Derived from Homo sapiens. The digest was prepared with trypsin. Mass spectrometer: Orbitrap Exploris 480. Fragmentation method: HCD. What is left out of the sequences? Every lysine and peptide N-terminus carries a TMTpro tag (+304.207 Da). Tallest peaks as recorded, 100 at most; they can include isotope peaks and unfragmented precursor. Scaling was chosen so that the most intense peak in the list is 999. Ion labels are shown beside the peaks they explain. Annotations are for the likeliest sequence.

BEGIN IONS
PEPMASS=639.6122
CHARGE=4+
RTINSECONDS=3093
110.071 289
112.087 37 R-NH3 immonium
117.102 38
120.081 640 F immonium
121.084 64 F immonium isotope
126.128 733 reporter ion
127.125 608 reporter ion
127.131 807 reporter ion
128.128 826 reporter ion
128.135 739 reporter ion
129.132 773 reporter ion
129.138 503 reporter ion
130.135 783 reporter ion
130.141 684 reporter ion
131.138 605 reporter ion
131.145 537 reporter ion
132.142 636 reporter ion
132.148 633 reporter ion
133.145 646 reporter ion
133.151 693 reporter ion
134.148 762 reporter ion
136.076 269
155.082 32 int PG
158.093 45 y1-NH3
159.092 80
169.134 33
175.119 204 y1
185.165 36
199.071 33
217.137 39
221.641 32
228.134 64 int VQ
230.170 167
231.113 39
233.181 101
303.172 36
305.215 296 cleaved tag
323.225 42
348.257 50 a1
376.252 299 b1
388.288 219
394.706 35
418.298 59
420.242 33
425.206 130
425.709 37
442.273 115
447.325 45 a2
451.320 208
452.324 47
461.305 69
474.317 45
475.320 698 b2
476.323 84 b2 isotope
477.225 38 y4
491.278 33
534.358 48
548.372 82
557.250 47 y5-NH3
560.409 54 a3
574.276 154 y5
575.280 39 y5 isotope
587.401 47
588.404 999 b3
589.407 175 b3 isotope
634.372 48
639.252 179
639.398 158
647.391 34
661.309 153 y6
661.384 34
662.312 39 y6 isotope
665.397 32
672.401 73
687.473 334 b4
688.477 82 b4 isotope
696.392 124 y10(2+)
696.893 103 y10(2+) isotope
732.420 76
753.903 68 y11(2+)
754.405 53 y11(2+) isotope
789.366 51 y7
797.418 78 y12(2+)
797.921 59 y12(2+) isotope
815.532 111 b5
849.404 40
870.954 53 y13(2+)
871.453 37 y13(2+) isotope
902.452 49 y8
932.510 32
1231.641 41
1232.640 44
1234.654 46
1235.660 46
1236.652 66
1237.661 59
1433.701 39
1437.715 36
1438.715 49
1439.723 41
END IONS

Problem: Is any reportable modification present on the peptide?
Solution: Yes, it has deamidation on N8.

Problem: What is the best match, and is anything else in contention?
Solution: AVLVQFSN(deam)GKLQSPGNMR [99%]

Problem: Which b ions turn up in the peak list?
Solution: b1, b2, b3, b4 and b5.